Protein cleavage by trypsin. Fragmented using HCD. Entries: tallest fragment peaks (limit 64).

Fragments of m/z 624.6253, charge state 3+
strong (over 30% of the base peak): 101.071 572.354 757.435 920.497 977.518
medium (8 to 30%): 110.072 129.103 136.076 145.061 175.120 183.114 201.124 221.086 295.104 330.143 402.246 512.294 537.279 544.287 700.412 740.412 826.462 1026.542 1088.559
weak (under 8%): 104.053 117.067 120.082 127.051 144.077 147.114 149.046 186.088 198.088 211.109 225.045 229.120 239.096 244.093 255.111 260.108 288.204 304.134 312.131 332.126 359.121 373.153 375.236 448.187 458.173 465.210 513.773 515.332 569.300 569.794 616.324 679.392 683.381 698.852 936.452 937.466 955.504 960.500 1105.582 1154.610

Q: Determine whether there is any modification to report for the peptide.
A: No.

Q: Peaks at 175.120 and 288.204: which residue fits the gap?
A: Gap of 113.084 observed, consistent with residue mass 113.084 for leucine or isoleucine (L/I).

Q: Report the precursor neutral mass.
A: Result 1870.854 Da; calc: (m/z − 1.00728) × 3.

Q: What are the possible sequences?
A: EVDDQMQAESNLHSLR (high)

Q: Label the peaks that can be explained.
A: Imm-Q (101.071) | Imm-M (104.053) | Imm-H (110.072) | y1+ (175.120) | a2+ (201.124) | b2-H2O+ (211.109) | b2+ (229.120) | y2+ (288.204) | y3+ (375.236) | y4+ (512.294) | y9++ (513.773) | y12-NH3++ (698.852) | y7+ (826.462) | y8+ (955.504) | y9+ (1026.542) | y10+ (1154.610)

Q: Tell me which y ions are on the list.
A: y1, y2, y3, y4, y7, y8, y9 and y10.